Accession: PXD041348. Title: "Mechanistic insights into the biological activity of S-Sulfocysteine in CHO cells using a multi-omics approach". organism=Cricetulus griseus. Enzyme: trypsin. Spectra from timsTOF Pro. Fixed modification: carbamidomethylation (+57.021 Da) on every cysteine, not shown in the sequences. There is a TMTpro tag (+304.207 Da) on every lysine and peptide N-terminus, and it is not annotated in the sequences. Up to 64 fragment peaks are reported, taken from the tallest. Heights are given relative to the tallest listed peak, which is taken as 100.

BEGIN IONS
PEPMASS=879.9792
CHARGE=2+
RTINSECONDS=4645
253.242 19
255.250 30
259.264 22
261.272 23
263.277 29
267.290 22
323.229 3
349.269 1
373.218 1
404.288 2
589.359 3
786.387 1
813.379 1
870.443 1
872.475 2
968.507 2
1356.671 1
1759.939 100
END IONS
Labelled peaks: [(589.36, "b3"), (968.51, "y6"), (404.29, "b1")]
Proposed peptide: VGQAMASTEEK
Reliability: probable, 90%
Modified residues: only the fixed ones | Theoretical neutral mass: 1757.9479 Da | Error: -2.3 ppm | Share of listed intensity explained: 2% | Bonds covered: 3 of 10 | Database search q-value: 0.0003 | Measured neutral mass: 1757.944 Da | Stretches of unproven order: G2-Q3, A4-M5, A6-K11